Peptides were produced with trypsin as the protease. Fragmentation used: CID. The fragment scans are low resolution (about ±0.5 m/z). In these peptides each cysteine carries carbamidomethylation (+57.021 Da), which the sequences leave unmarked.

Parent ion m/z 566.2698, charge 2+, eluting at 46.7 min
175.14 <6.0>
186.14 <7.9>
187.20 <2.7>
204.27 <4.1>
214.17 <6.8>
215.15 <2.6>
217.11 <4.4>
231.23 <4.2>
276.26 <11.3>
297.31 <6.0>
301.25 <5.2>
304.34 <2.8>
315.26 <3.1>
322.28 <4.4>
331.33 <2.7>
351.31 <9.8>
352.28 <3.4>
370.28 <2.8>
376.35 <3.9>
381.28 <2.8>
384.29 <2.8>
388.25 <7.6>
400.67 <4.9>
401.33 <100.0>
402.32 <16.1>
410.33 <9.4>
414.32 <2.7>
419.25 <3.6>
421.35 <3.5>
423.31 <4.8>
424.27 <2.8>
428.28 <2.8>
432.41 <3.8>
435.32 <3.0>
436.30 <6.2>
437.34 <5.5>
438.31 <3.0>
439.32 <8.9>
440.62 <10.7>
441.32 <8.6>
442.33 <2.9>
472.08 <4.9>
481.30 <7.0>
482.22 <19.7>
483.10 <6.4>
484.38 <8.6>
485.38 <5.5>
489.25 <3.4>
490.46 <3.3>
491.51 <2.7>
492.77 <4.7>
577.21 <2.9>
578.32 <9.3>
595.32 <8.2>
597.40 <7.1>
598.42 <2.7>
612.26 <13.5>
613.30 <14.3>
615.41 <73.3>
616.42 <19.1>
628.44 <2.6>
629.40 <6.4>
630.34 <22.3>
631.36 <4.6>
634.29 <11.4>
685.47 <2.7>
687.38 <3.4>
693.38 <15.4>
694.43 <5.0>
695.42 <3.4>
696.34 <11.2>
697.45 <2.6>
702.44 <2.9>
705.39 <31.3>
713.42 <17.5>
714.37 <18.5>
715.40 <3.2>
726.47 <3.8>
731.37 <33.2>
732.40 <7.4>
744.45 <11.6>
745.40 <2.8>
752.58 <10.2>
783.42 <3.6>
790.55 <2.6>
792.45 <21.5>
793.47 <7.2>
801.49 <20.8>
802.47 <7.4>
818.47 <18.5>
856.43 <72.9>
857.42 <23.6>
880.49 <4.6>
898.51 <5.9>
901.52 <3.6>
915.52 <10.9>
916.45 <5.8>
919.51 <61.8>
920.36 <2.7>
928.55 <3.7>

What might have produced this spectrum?
DTNGELTPER, 99%

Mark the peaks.
175.14 [y1]; 304.34 [y2]; 401.33 [y3]; 615.41 [y5]; 744.45 [y6]; 801.49 [y7]; 915.52 [y8]; 217.11 [b2]; 388.25 [b4]; 630.34 [b6]; 731.37 [b7]; 384.29 [y3-NH3]; 484.38 [y4-H2O]; 597.40 [y5-H2O]; 726.47 [y6-H2O]; 783.42 [y7-H2O]; 898.51 [y8-NH3]; 370.28 [b4-H2O]; 612.26 [b6-H2O]; 613.30 [b6-NH3]; 713.42 [b7-H2O]; 714.37 [b7-NH3]; 402.32 [y3 iso1]; 616.42 [y5 iso1]; 631.36 [b6 iso1]; 715.40 [b7-NH3 iso1]; 732.40 [b7 iso1]; 745.40 [y6 iso1]; 802.47 [y7 iso1]; 916.45 [y8 iso1]

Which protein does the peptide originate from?
Uncharacterized protein (Bd0868, Q6MPI5, Bdellovibrio bacteriovorus), residues 180 to 189.

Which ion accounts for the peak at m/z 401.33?
You are looking at y3 at m/z 401.33, which corresponds to the last 3 residues (PER), charge 1+.

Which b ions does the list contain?
b2, b4, b6 and b7.

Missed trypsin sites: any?
No, none.